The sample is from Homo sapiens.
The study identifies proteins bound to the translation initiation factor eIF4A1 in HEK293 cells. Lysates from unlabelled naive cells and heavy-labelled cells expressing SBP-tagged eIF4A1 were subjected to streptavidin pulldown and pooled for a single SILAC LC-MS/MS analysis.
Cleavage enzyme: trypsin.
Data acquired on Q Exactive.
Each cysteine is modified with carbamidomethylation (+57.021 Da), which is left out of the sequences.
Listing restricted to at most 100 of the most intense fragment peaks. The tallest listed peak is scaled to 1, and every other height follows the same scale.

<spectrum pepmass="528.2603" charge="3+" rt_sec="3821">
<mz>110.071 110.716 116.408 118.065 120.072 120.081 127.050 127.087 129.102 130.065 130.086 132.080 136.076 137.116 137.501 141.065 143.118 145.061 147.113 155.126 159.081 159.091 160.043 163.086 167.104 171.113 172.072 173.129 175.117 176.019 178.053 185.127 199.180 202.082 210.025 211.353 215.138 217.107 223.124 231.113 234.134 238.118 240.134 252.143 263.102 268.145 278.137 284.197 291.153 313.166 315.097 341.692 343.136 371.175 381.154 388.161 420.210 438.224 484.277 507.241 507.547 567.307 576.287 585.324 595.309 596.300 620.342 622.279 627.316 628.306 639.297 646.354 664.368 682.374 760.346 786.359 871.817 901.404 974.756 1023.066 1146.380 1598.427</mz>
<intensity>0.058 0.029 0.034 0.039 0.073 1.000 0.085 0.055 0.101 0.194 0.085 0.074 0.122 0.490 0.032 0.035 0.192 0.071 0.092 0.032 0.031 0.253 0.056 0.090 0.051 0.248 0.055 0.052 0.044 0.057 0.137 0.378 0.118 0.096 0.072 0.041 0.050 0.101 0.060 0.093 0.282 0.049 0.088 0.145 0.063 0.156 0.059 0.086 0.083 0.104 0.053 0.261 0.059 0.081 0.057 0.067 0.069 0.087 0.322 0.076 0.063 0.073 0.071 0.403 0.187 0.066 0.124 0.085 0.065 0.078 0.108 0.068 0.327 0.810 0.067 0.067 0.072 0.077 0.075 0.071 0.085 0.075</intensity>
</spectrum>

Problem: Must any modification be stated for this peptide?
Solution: Yes (a heavy SILAC label on K2 and a heavy SILAC label on R13).

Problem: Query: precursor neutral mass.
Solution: Applying (m/z − 1.00728) × 3 yields 1581.759 Da.

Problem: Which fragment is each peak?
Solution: {"Imm-F": 120.081, "y6": 682.374, "y5": 585.324, "y1": 185.127, "y6-H2O": 664.368, "y4": 484.277, "b2-H2O": 234.134, "y6++": 341.692, "Imm-W": 159.091, "int. GL": 171.113, "int. GL-CO": 143.118, "b2": 252.143, "b5": 639.297, "int. SN": 202.082, "b3": 438.224, "b5-NH3": 622.279, "b7": 901.404, "b4-H2O": 507.241, "y5-H2O": 567.307, "b3-H2O": 420.210, "b6": 786.359, "int. WSN": 388.161, "int. FD": 263.102}

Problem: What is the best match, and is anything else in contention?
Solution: DK[+8.0142]WSNFDPTGLER[+10.0083]
Certainty: 0.99
Other contenders: -

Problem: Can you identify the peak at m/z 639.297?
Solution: It is b5 at m/z 639.297: the first 5 residues (DKWSN), charge 1+.